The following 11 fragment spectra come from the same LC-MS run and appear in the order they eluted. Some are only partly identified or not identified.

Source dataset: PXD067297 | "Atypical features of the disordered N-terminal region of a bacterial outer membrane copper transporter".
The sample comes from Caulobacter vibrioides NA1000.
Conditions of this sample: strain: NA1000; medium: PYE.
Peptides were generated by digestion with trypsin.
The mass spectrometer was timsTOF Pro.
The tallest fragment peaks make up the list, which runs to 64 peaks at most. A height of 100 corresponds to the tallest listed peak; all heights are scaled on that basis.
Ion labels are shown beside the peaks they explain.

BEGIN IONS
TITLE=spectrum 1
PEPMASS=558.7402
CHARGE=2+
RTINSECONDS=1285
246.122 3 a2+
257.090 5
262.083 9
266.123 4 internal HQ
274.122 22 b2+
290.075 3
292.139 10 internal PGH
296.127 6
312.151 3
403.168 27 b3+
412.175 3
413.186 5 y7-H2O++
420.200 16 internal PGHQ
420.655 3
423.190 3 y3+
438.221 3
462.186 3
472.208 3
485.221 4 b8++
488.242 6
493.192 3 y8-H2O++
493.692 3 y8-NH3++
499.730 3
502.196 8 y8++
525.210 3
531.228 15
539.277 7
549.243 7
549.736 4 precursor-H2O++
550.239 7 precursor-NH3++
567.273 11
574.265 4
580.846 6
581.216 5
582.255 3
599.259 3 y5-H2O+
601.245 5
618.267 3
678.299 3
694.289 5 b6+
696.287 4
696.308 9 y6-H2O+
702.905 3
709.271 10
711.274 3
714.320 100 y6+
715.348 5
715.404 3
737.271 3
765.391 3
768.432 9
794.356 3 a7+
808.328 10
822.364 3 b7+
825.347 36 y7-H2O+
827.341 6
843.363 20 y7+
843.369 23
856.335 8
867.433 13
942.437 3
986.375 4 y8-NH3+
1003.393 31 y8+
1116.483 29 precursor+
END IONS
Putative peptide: IC[Carbamidomethyl]EPGHQFE
How sure: confident
Could also be: nothing close
PTMs: carbamidomethylation on C2 | Calculated monoisotopic mass: 1115.4706 Da | Precursor error: -4.2 ppm | Backbone bonds with an ion: 6 of 8 | Protein match: N-acyl-D-glucosamine 2-epimerase (CCNA_03732, A0A0H3CCZ1) | Location: 238-246

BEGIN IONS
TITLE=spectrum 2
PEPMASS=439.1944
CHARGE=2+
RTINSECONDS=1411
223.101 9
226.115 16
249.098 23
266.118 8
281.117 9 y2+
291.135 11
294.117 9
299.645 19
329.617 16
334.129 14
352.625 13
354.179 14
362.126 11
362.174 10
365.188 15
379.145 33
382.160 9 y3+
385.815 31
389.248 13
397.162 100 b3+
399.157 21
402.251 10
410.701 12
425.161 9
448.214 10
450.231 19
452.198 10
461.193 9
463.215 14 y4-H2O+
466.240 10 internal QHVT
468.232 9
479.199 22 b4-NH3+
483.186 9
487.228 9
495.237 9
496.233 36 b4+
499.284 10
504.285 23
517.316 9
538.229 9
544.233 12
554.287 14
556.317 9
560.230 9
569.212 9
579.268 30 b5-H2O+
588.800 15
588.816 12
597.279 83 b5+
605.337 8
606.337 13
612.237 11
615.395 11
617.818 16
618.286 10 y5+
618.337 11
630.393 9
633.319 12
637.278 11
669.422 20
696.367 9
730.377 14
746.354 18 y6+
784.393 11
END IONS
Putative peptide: MQHVTFD
How sure: probable
Could also be: nothing close
PTMs: none | Calculated monoisotopic mass: 876.3800 Da | Precursor error: -6.5 ppm | Backbone bonds with an ion: 5 of 6 | Protein match: Glutamine synthetase (glnA, A0A0H3C9D7) | Location: 30-36

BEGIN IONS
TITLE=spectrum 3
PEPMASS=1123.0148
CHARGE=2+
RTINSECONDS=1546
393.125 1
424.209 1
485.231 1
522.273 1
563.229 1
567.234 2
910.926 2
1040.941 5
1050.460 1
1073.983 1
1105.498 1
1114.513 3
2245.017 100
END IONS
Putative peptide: not identified

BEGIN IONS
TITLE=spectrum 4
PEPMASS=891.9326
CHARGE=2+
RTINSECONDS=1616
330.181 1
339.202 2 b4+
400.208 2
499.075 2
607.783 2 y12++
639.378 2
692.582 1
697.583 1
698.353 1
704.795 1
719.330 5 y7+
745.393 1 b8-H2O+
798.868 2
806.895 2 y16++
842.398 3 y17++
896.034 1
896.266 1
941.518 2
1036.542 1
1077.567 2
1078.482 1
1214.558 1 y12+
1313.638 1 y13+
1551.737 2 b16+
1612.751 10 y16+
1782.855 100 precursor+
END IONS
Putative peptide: VAPAMVHGGPFPSTSDGR
How sure: probable
Could also be: nothing close
PTMs: none | Calculated monoisotopic mass: 1781.8519 Da | Precursor error: -0.7 ppm | Backbone bonds with an ion: 7 of 17 | Protein match: 2,5-dioxovalerate dehydrogenase (CCNA_02881, A0A0H3CBS0) | Location: 462-479

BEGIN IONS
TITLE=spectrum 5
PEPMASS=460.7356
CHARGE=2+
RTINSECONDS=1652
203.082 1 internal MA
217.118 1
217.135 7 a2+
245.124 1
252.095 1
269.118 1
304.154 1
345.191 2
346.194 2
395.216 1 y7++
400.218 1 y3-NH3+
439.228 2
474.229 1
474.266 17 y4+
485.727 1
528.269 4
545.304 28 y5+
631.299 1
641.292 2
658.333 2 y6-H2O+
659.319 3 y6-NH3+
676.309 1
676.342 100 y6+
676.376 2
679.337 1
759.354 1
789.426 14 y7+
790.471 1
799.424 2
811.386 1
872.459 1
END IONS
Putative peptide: MIMAGIER
How sure: confident
Could also be: nothing close
PTMs: none | Calculated monoisotopic mass: 919.4619 Da | Precursor error: -5.7 ppm | Backbone bonds with an ion: 4 of 7 | Protein match: Ubiquinone/menaquinone biosynthesis C-methyltransferase UbiE (ubiE, B8GVY5) | Location: 105-112

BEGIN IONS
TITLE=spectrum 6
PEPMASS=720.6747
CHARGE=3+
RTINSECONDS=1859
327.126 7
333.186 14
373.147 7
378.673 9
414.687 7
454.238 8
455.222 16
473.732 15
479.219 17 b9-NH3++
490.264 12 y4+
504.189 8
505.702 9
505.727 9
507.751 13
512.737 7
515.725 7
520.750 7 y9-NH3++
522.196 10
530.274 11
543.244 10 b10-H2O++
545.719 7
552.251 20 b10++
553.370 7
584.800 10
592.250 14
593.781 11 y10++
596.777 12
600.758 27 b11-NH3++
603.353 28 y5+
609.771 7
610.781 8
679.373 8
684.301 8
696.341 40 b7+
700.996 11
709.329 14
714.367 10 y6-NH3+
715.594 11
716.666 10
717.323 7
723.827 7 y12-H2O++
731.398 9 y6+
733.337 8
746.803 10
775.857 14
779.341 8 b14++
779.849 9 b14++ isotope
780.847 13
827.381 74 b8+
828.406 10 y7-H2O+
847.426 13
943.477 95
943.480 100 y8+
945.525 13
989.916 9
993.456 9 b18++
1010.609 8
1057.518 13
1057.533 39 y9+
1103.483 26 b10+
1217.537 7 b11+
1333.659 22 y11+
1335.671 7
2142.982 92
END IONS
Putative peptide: AANRDPAMFENPDQLDVTR
How sure: confident
Could also be: nothing close
PTMs: none | Calculated monoisotopic mass: 2159.0066 Da | Precursor error: -2.0 ppm | Backbone bonds with an ion: 9 of 18 | Protein match: Cytochrome P450 CypX (CCNA_00995, A0A0H3C733) | Location: 361-379

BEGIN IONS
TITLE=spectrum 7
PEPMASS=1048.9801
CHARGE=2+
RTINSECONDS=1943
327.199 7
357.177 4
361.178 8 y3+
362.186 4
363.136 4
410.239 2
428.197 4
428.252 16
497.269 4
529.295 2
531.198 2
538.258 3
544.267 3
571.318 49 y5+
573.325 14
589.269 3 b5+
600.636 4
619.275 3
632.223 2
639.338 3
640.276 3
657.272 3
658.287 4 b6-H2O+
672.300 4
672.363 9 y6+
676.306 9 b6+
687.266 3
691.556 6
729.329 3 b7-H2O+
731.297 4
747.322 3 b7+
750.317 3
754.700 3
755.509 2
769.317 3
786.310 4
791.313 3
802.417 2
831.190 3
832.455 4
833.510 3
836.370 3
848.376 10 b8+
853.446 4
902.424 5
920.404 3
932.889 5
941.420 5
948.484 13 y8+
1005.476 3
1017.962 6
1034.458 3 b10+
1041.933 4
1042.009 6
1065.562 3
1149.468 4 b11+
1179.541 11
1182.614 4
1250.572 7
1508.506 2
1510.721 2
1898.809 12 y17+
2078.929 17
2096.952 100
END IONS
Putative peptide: VVQ[Deamidated]TC[Carbamidomethyl]SATADDFETPIDAR
How sure: unlikely
Could also be: nothing close

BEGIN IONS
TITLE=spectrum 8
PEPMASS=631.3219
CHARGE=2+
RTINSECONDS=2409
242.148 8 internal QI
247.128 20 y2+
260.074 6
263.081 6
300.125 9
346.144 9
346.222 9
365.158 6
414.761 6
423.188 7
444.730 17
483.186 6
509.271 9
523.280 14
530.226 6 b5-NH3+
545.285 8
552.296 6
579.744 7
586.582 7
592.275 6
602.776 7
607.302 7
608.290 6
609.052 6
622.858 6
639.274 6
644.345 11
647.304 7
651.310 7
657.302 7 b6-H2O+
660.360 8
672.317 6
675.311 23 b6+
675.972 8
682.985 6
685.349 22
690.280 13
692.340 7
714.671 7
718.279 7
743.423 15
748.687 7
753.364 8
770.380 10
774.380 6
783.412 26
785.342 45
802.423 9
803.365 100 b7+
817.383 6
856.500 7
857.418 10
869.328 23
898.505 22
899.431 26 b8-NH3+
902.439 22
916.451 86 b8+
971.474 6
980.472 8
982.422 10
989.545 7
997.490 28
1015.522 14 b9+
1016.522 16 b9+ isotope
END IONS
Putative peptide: IDFNGQQIVVE
How sure: likely
Could also be: nothing close

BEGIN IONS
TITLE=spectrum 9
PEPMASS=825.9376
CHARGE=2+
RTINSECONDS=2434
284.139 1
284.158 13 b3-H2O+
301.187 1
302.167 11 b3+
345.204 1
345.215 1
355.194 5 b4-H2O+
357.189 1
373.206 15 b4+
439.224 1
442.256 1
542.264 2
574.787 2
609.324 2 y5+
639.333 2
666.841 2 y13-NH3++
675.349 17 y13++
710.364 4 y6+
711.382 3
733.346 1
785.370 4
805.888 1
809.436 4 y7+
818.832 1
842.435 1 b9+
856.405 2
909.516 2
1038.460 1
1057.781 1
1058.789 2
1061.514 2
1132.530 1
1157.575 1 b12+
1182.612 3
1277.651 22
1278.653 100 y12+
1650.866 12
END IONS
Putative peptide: TSLAPGSQ[Deamidated]VVTDYLAK
How sure: likely
Could also be: TSLAPGSQVVTDYLAK with an M+1 precursor (unlikely)
Deamidation and a 13C precursor both add about 1 Da.
Protein match: Aconitate hydratase (acnA, A0A0H3CE29) | Location: 468-483

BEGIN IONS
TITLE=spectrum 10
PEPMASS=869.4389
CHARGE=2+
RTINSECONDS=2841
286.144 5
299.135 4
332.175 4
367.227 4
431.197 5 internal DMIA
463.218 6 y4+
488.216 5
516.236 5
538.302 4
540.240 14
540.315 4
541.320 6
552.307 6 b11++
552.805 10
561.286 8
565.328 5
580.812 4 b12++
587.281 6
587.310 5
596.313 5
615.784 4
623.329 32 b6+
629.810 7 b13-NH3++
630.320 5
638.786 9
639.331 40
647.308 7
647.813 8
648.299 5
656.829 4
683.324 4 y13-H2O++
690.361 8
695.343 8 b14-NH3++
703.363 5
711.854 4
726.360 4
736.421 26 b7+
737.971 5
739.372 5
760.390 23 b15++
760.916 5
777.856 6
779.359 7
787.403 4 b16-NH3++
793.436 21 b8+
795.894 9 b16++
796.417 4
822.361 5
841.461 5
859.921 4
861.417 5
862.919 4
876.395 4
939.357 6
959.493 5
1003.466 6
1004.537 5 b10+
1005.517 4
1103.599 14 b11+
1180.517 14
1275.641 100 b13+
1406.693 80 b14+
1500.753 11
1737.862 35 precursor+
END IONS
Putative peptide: ILGAHMIGPNVGDMIAE
How sure: confident
Could also be: nothing close
PTMs: none | Calculated monoisotopic mass: 1736.8590 Da | Precursor error: +2.5 ppm | Backbone bonds with an ion: 10 of 16 | Protein match: Dihydrolipoyl dehydrogenase (CCNA_00346, A0A0H3C3C8) | Location: 408-424

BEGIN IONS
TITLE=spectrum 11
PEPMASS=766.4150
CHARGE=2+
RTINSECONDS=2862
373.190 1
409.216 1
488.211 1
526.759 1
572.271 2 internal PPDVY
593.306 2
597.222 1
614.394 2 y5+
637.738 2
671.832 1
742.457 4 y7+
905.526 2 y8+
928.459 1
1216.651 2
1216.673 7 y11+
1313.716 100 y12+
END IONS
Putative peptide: FAPPDVYGANLVLR
How sure: probable
Could also be: nothing close
PTMs: none | Calculated monoisotopic mass: 1530.8195 Da | Precursor error: -2.6 ppm | Backbone bonds with an ion: 5 of 13 | Protein match: Competence/damage-inducible protein CinA (CCNA_02756, A0A0H3CBF9) | Location: 206-219